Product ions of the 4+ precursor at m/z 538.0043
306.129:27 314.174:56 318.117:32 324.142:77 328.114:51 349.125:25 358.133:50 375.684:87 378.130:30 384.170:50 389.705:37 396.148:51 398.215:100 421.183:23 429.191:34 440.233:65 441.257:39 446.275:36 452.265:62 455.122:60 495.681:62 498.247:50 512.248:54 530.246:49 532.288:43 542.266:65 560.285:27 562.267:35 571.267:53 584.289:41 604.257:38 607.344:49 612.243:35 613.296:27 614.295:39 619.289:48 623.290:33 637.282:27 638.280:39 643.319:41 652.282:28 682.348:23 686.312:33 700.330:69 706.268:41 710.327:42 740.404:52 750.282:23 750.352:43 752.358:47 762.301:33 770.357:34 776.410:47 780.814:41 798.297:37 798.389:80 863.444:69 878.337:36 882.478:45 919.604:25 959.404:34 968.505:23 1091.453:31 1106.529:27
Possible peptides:
- FLHWDVNNEMLHGDFFK, 99%
Mass error: -0.3 ppm
Intensity explained: 23%
Bond coverage: 9 of 16
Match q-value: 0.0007
Annotated peaks:
m/z 398.22: b3
m/z 375.68: y6++
m/z 798.39: b6
m/z 700.33: b11++
m/z 863.44: y7
m/z 619.29: y10++
m/z 750.35: y6
m/z 584.29: b4
m/z 441.26: y3
m/z 562.27: y9++
m/z 613.30: y5

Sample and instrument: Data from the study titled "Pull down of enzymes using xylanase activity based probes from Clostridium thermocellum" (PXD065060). Taxonomy: Acetivibrio thermocellus DSM 2360. Experimental condition: strain: DSM 2360; material: secretome; medium: MTC medium with cellobiose. Proteins were digested with trypsin. MS/MS acquired on timsTOF HT.